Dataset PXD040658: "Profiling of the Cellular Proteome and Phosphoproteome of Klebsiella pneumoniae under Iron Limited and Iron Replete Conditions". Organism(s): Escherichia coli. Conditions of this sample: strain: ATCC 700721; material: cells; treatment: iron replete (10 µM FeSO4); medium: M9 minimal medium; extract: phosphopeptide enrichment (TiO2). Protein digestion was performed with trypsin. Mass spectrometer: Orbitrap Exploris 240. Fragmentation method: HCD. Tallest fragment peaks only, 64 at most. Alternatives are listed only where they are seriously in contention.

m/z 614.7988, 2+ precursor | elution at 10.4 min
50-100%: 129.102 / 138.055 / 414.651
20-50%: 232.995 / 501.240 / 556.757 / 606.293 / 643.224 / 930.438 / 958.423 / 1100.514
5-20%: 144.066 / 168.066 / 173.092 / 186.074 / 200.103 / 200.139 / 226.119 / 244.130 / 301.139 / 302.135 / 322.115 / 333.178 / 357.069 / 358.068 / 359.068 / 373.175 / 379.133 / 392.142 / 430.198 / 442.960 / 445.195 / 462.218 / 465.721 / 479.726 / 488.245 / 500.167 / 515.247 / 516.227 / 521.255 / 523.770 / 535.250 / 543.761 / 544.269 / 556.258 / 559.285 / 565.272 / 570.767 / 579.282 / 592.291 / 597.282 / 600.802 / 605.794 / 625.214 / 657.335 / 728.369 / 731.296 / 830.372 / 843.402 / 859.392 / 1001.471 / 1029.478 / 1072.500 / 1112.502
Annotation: 129.102 y1-H2O, 226.119 b2-H2O, 244.130 b2, 605.794 parent-H2O++, 606.293 parent-NH3++, 657.335 y5, 1100.514 y9
Proposed sequence: KDVDNAYM(diox)IK (prob. 0.40); something unlisted (prob. 0.60)